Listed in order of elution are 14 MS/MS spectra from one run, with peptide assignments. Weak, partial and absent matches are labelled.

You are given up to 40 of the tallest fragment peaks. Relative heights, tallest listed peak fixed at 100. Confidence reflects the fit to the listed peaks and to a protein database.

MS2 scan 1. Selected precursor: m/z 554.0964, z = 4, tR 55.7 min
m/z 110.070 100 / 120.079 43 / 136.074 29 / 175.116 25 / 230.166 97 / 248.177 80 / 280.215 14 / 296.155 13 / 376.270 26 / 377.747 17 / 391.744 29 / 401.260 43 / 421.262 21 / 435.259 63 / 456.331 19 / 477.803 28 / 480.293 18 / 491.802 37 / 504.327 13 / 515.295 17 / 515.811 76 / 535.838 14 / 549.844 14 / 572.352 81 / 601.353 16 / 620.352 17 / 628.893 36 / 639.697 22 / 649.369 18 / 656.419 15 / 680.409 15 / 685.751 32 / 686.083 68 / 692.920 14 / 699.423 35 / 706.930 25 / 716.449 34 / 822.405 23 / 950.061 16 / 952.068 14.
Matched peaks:
ion	m/z
y1	175.116
y4	716.449
y7^2	535.838
y11^2	706.930
b3^2	401.260
b5^2	480.293
b6^2	515.811
b7^2	572.352
b8^2	628.893
b9^2	692.920
y4-NH3	699.423
precursor-NH3^4	549.844
cleaved tag	230.166
Proposed sequence: [+229.1629]-K[+229.1629]VN[+0.9840]GTAIIQLPSK[+229.1629]R
Reliability: almost certain, 98%
PTMs: a TMT 6/10/11-plex tag on the N-terminus, a TMT 6/10/11-plex tag on K1, deamidation on N3 and a TMT 6/10/11-plex tag on K13 | Precursor mass error: -14.0 ppm | Matched intensity: 39% | Bonds covered: 8 of 13 | Precursor neutral mass: 2212.356 Da | Residues whose order the peaks leave open: K1-N3, G4-T5, P11-K13

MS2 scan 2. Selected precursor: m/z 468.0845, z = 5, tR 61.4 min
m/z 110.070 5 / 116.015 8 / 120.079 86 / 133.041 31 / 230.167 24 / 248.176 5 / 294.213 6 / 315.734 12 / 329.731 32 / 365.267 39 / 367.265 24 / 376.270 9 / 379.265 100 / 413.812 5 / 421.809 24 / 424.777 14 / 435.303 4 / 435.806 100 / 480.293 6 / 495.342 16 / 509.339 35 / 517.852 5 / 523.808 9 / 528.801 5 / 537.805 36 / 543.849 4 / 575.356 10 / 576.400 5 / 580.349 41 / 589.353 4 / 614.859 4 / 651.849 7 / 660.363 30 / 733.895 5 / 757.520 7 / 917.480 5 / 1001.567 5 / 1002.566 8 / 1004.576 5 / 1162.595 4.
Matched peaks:
ion	m/z
y1	376.270
y2^2	367.265
y3^2	424.777
y4^2	480.293
y5^2	523.808
y6^2	580.349
y7^2	660.363
y8^2	733.895
b1^2	294.213
b2^2	329.731
b3	757.520
b3^2	379.265
b4^2	435.806
b5^2	509.339
b6^2	589.353
y7-NH3^2	651.849
F immonium	120.079
C(cam) immonium	133.041
cleaved tag	230.167
Proposed sequence: [+229.1629]-K[+229.1629]AVLFC[+57.0215]LSE[-18.0106]DK[+229.1629]K[+229.1629]
Reliability: about even, 55%
Also possible: [+229.1629]-K[+229.1629]AVLFC[+57.0215]LS[-18.0106]EDK[+229.1629]K[+229.1629], less likely, 30%; other, less likely, 15%
The peaks do not settle the modification site.
Precursor neutral mass: 2335.386 Da

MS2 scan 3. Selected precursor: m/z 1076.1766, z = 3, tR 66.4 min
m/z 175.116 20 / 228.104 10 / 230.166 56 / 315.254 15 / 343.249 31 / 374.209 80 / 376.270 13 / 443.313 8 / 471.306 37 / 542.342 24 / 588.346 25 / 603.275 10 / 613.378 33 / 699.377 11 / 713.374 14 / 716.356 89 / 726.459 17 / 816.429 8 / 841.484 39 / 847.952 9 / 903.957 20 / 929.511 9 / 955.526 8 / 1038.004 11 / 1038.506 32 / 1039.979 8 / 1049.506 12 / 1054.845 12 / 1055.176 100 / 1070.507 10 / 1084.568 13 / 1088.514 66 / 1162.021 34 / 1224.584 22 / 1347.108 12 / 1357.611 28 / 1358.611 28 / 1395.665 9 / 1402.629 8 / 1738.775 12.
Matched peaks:
ion	m/z
y1	175.116
y4	374.209
y7	603.275
y8	716.356
y12	1088.514
y15	1357.611
b1	343.249
b2	471.306
b3	542.342
b4	613.378
b5	726.459
b6	841.484
b7	955.526
b8	1084.568
b12^2	713.374
a1	315.254
a2	443.313
precursor-CH4SO^3	1054.845
precursor-NH3^3	1070.507
cleaved tag	230.166
y15 iso1	1358.611
Proposed sequence: [+229.1629]-LQAALDNEAGGRPAM[+15.9949]EPGN[+0.9840]GSLDLGGDAAGR
Reliability: highly likely, 95%
PTMs: a TMT 6/10/11-plex tag on the N-terminus, oxidation on M15 and deamidation on N19 | Precursor mass error: -13.7 ppm | Matched intensity: 64% | Bonds covered: 15 of 30 | Precursor neutral mass: 3225.508 Da | Residues whose order the peaks leave open: A9-R12, P13-E16, P17-N19, G20-D23, G25-D27, A28-G30

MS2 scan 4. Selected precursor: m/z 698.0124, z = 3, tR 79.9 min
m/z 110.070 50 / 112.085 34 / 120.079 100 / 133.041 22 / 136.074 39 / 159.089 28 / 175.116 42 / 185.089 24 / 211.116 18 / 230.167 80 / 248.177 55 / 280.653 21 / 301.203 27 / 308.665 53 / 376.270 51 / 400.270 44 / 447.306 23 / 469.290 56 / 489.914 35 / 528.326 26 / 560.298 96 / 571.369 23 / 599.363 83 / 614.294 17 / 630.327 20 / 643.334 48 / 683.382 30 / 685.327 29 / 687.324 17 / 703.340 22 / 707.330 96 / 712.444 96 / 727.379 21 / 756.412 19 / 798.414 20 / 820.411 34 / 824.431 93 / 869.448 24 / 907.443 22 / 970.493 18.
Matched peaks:
ion	m/z
y1	175.116
y5	614.294
y6	685.327
y7	798.414
y8	869.448
y9	970.493
b1	301.203
b2	400.270
b3	560.298
b4	707.330
b5	820.411
b6	907.443
b4-CH4SO	643.334
b5-CH4SO	756.412
R-NH3 immonium	112.085
C(cam) immonium	133.041
W immonium	159.089
cleaved tag	230.167
Proposed sequence: [+229.1629]-AVC[+57.0215]M[+15.9949]LSNTTAIAE[-18.0106]AWAR
Reliability: more likely than not, 80%
Also possible: other, less likely, 20%
Precursor neutral mass: 2091.015 Da

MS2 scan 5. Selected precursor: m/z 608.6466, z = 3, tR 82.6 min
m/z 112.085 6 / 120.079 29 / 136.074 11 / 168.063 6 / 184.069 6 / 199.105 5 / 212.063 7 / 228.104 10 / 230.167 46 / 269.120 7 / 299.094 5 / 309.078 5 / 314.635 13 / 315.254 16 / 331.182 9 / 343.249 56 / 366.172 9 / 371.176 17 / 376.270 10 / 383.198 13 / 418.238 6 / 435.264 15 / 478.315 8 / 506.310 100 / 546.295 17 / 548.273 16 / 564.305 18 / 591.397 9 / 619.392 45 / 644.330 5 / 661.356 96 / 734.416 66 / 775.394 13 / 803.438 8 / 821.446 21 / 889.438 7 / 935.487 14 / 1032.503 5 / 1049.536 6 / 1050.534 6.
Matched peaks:
ion	m/z
y3	435.264
y4	564.305
y5	661.356
y5^2	331.182
y6	775.394
y7	889.438
b1	343.249
b2	506.310
b3	619.392
b4	734.416
b5	821.446
b6	935.487
b7	1049.536
y3-NH3	418.238
y4-H2O	546.295
y5-NH3	644.330
b5-H2O	803.438
b7-NH3	1032.503
a1	315.254
a2	478.315
a3	591.397
internal PER	383.198
R-NH3 immonium	112.085
F immonium	120.079
Y immonium	136.074
cleaved tag	230.167
b7 iso1	1050.534
Proposed sequence: [+229.1629]-IYIDSNNNPERFL
Reliability: almost certain, 99%
PTMs: a TMT 6/10/11-plex tag on the N-terminus | Precursor mass error: -13.0 ppm | Matched intensity: 85% | Bonds covered: 10 of 12 | Precursor neutral mass: 1822.918 Da | Residues whose order the peaks leave open: R11-L13

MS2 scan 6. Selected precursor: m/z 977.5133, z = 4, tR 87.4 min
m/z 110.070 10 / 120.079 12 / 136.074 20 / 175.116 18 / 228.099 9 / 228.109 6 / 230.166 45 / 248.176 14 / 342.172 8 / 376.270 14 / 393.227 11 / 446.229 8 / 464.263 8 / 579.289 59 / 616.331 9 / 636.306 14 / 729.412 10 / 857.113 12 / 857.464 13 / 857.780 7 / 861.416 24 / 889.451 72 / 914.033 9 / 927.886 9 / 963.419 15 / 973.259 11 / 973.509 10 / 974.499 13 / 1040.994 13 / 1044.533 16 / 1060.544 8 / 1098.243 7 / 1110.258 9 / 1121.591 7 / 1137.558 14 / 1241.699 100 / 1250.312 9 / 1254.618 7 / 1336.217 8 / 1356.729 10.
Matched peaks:
ion	m/z
y1	175.116
y4	446.229
y6	616.331
y7	729.412
y12	1241.699
y13	1356.729
y15^2	914.033
y21^3	857.464
y22^2	1336.217
y28^3	1110.258
b1	393.227
b2	464.263
b3	579.289
b4	636.306
b6	861.416
b7	974.499
b8	1137.558
b16^2	1040.994
b19^3	889.451
b26^3	1121.591
y3-NH3	342.172
precursor-NH3^4	973.259
Y immonium	136.074
cleaved tag	230.166
precursor-NH3^4 iso1	973.509
Proposed sequence: [+229.1629]-YADGPQLYVTEQTRNDIK[+229.1629]N[+0.9840]GTILQLAVSPSR
Reliability: almost certain, 99%
PTMs: a TMT 6/10/11-plex tag on the N-terminus, a TMT 6/10/11-plex tag on K18 and deamidation on N19 | Precursor mass error: -16.7 ppm | Matched intensity: 77% | Bonds covered: 17 of 30 | Precursor neutral mass: 3906.024 Da | Residues whose order the peaks leave open: P5-Q6, E11-D16, I17-K18, G20-Q24, S28-S30

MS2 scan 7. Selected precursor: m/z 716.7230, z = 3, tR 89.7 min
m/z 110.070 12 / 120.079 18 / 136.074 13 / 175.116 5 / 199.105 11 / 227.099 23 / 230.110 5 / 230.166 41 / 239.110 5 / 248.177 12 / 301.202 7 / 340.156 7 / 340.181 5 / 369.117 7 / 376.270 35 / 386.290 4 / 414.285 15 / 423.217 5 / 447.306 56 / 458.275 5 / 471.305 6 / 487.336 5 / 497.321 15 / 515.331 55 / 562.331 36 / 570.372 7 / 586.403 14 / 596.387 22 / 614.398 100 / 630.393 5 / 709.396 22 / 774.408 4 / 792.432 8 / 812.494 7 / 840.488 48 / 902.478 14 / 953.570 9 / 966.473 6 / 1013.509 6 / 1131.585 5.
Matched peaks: none made
Proposed sequence: no reliable match
Precursor neutral mass: 2147.147 Da

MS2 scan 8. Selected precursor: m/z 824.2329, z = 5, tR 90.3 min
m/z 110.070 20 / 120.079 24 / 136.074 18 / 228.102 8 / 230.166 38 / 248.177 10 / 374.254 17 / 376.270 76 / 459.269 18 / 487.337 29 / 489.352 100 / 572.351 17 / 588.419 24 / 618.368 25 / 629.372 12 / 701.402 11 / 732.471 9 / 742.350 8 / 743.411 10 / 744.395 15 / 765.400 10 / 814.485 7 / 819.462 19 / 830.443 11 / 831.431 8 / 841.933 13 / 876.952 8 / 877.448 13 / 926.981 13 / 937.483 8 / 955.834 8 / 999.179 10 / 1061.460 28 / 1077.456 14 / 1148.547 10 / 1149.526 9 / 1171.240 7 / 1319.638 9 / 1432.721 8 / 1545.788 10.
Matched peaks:
ion	m/z
y1	376.270
y2	489.352
y3	588.419
y5	732.471
b2	459.269
b3	572.351
b4	629.372
b5	744.395
b6	831.431
b9	1149.526
b11	1319.638
b12	1432.721
b13	1545.788
b14^2	841.933
b15^2	877.448
b16^2	926.981
b23^3	955.834
H immonium	110.070
F immonium	120.079
cleaved tag	230.166
Proposed sequence: [+229.1629]-QTIGN[+0.9840]SC[+57.0215]GTIGLIHAVANNQDK[+229.1629]LEFEDGSVLK[+229.1629]
Reliability: highly likely, 95%
PTMs: a TMT 6/10/11-plex tag on the N-terminus, deamidation on N5, carbamidomethylation on C7, a TMT 6/10/11-plex tag on K22 and a TMT 6/10/11-plex tag on K32 | Precursor mass error: -11.9 ppm | Matched intensity: 62% | Bonds covered: 17 of 31 | Precursor neutral mass: 4116.128 Da | Residues whose order the peaks leave open: Q1-T2, C7-T9, I10-G11, A17-L23, E24-D27, G28-S29

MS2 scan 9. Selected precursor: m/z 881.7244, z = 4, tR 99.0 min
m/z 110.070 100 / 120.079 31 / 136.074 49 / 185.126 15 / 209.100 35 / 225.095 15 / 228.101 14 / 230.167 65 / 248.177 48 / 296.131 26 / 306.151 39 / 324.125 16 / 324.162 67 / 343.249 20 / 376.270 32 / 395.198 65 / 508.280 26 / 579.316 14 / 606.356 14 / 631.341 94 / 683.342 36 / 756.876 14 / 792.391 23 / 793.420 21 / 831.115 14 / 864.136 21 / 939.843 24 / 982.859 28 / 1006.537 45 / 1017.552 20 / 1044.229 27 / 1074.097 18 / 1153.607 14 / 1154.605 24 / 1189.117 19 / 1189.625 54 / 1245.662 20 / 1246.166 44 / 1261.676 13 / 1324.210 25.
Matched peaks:
ion	m/z
y1	376.270
y3	606.356
y9	1261.676
y9^2	631.341
y16^2	1153.607
y17^2	1189.117
y18^2	1245.662
b3	324.162
b4	395.198
b5	508.280
b6	579.316
b3-H2O	306.151
internal SHA	296.131
H immonium	110.070
cleaved tag	230.167
y18^2 iso1	1246.166
Proposed sequence: VSHALAEGLGVIAC[+57.0215]IGEK[+229.1629]LDEREAGITEK[+229.1629]
Reliability: highly likely, 90%
PTMs: carbamidomethylation on C14, a TMT 6/10/11-plex tag on K18 and a TMT 6/10/11-plex tag on K29 | Precursor mass error: -12.4 ppm | Matched intensity: 51% | Bonds covered: 10 of 28 | Precursor neutral mass: 3522.868 Da | Residues whose order the peaks leave open: V1-H3, E7-V11, C14-D20, E21-I26, T27-E28

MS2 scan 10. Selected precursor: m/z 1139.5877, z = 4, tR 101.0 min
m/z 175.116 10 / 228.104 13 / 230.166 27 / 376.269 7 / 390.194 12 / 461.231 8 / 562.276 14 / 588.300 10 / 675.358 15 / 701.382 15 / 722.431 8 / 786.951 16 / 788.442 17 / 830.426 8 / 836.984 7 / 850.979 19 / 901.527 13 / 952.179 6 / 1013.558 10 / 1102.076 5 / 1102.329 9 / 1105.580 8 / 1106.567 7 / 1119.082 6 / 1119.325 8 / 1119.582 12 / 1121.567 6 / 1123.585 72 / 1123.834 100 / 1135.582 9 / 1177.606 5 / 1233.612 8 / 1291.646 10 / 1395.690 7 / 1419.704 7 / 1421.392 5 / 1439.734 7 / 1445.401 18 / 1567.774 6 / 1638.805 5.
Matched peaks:
ion	m/z
y1	175.116
y6	588.300
y7	701.382
y8	830.426
y10	1106.567
y11	1177.606
y12	1291.646
y13	1419.704
b1	390.194
b2	461.231
b3	562.276
b4	675.358
b5	788.442
b6	901.527
b9^2	722.431
b10^2	786.951
b11^2	850.979
b14^2	1013.558
cleaved tag	230.166
Proposed sequence: [+229.1629]-C[+57.0215]ATILLQGK[+229.1629]EQPLDEEM[+15.9949]K[+229.1629]EAFQNAYLELGGLGER with an M+1 precursor
Reliability: almost certain, 98%
PTMs: a TMT 6/10/11-plex tag on the N-terminus, carbamidomethylation on C1, a TMT 6/10/11-plex tag on K9, oxidation on M17 and a TMT 6/10/11-plex tag on K18 | Matched intensity: 41% | Bonds covered: 18 of 33 | Precursor neutral mass: 4554.322 Da (M+1 peak) | Residues whose order the peaks leave open: Q7-K9, P12-D14, E15-F21, Y25-L26, G29-E33

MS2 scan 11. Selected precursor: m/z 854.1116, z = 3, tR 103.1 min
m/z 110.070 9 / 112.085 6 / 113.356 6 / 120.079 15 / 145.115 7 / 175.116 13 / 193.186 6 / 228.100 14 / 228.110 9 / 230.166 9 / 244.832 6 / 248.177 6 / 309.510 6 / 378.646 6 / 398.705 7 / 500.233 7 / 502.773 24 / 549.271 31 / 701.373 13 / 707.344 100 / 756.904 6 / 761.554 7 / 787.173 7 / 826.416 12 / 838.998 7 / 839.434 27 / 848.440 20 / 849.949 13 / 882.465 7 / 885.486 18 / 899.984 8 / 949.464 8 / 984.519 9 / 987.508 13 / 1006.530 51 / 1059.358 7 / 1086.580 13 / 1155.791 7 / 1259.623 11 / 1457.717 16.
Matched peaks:
ion	m/z
y1	175.116
y4	549.271
y8	949.464
y11	1259.623
y13	1457.717
b5	701.373
b6	848.440
b7^2	502.773
b12^2	756.904
b14^2	849.949
b17^2	1006.530
b7-NH3	987.508
b8-NH3	1086.580
R-NH3 immonium	112.085
F immonium	120.079
cleaved tag	230.166
Proposed sequence: [+229.1629]-LT[-18.0106]GM[+15.9949]AFRVPTPNVSVVDLTC[+57.0215]R
Reliability: highly likely, 85%
Also possible: other, less likely, 15%
PTMs: a TMT 6/10/11-plex tag on the N-terminus, dehydration on T2, oxidation on M4 and carbamidomethylation on C20 | Precursor mass error: -14.6 ppm | Matched intensity: 46% | Bonds covered: 10 of 20 | Precursor neutral mass: 2559.313 Da | Residues whose order the peaks leave open: L1-A5, P9-T10, P11-N12, V15-D17, L18-C20

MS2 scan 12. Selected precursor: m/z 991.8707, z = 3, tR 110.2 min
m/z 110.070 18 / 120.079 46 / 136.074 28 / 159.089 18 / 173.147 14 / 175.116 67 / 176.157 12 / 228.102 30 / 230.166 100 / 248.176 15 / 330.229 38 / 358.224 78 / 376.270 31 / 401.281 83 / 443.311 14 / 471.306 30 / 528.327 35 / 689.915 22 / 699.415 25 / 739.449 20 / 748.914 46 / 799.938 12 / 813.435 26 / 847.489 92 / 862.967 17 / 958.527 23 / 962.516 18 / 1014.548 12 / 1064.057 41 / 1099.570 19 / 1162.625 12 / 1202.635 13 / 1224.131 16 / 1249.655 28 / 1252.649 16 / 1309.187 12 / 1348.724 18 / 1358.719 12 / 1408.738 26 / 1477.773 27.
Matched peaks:
ion	m/z
y1	175.116
y3	401.281
y7	847.489
y8	962.516
y10	1162.625
y11	1249.655
y12	1348.724
y13	1477.773
b1	358.224
b2	471.306
b3	528.327
b9^2	748.914
b10^2	813.435
b11^2	862.967
b15^2	1064.057
b16^2	1099.570
a1	330.229
a2	443.311
F immonium	120.079
cleaved tag	230.166
Proposed sequence: [+229.1629]-QLGPGK[+100.0160]K[+229.1629]NDEVSSLDAFLDLIR
Reliability: more likely than not, 70%
Also possible: other, less likely, 30%
Precursor neutral mass: 2972.590 Da

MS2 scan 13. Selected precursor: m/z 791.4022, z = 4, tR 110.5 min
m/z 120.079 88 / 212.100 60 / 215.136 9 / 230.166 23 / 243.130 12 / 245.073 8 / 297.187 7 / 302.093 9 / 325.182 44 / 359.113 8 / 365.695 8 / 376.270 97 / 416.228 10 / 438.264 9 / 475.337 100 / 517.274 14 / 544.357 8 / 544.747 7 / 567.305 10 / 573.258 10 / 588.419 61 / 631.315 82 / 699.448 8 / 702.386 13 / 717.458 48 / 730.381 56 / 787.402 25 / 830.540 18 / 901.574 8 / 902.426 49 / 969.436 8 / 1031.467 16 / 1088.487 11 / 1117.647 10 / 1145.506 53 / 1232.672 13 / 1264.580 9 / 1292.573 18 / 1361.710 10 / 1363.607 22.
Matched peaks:
ion	m/z
y1	376.270
y2	475.337
y3	588.419
y4	717.458
y5	830.540
y6	901.574
y8	1117.647
y9	1232.672
y10	1361.710
b2	416.228
b3	517.274
b4	631.315
b5	730.381
b6	787.402
b7	902.426
b8	1031.467
b9	1088.487
b10	1145.506
b11	1292.573
b12	1363.607
y4-H2O	699.448
a5	702.386
a11	1264.580
internal PN	212.100
internal LE-CO	215.136
internal LE	243.130
internal DE	245.073
internal GDE	302.093
internal PNI	325.182
internal GDEG	359.113
internal PNIL	438.264
internal PNILE	567.305
F immonium	120.079
cleaved tag	230.166
Proposed sequence: [+229.1629]-DATNVGDEGGFAPNILEN[+0.9840]SEALELVK[+229.1629] with an M+1 precursor
Reliability: highly likely, 85%
Also possible: other, less likely, 15%
PTMs: a TMT 6/10/11-plex tag on the N-terminus, deamidation on N18 and a TMT 6/10/11-plex tag on K26 | Matched intensity: 96% | Bonds covered: 20 of 25 | Precursor neutral mass: 3161.580 Da (M+1 peak) | Residues whose order the peaks leave open: D1-A2, P13-L16, S19-E20

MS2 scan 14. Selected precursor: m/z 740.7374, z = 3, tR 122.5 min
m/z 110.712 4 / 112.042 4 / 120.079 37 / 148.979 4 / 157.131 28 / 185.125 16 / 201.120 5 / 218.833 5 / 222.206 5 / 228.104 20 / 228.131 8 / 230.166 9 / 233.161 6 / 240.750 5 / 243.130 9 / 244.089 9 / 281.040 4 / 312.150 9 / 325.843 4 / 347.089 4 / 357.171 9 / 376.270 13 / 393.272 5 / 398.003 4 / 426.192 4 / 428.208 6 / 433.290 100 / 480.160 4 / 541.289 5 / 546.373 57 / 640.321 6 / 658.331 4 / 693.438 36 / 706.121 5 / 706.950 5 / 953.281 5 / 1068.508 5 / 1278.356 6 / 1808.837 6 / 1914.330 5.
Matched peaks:
ion	m/z
y1	376.270
y2	433.290
y3	546.373
y4	693.438
b2	185.125
b4	428.208
b5	541.289
b10-NH3	1068.508
a2	157.131
internal SL	201.120
internal NI	228.131
internal IE	243.130
internal EN	244.089
internal IEN	357.171
F immonium	120.079
cleaved tag	230.166
Proposed sequence: AIENIDTLTNLESLFLGK[+229.1629]
Reliability: highly likely, 90%
PTMs: a TMT 6/10/11-plex tag on K18 | Precursor mass error: -15.7 ppm | Matched intensity: 72% | Bonds covered: 7 of 17 | Precursor neutral mass: 2219.190 Da | Residues whose order the peaks leave open: A1-I2, E3-N4, D6-L14

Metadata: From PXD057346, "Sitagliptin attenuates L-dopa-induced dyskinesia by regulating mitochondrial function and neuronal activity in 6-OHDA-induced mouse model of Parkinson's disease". Species: Mus musculus. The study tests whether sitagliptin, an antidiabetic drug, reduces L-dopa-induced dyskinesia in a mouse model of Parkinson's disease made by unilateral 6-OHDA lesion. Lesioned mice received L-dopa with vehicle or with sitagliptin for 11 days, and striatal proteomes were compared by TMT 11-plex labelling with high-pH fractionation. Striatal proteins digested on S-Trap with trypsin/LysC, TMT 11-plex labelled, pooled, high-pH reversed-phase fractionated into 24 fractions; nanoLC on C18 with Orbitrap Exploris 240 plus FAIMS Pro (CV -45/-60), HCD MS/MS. Conditions of this sample: run type: fraction series; material: striatum; mixed conditions: vehicle + L-dopa and sitagliptin + L-dopa; fraction: fraction 07. Proteolytic enzyme: trypsin. Precursors were fragmented using HCD; instrument: Orbitrap Exploris 240.